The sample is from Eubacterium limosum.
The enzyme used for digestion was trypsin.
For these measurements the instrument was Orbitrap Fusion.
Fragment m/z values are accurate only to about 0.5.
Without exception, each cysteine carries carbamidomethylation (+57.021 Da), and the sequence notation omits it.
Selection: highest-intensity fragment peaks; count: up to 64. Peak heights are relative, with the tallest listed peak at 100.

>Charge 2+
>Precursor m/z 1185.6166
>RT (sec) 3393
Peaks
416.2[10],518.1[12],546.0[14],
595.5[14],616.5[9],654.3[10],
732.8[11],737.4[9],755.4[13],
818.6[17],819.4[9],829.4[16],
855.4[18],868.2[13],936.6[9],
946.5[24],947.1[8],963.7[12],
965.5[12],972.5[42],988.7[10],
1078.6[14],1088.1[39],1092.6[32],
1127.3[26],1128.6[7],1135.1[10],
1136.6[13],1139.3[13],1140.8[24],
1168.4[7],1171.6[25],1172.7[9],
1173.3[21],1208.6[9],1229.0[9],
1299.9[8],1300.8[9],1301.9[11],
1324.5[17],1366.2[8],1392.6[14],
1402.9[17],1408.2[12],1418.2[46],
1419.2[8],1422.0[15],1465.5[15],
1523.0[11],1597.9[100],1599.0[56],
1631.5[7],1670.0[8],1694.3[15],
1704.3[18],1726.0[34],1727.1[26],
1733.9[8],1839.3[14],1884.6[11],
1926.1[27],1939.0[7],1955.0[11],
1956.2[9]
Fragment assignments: 416.2 y4; 616.5 y6; 755.4 b8-H2O; 818.6 y8; 946.5 y9; 963.7 y19²⁺; 1128.6 y22²⁺; 1300.8 y12; 1597.9 y15; 1599.0 y15 M+1; 1726.0 y17; 1727.1 y17 M+1; 1926.1 y19; 1955.0 b19; 1956.2 b19 M+1
Top candidate: NVACSIGAPEAQLIQMASLALGR (confidence 0.99)
Monoisotopic mass: 2369.2195 Da | Precursor error: -0.4 ppm | Bond coverage: 9 of 22 | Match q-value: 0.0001 | Residues the ladder does not order: V2-C4, S5-I6, G7-A8, P9-A11, Q12-I14, M16-A17, S18-L19, A20-R23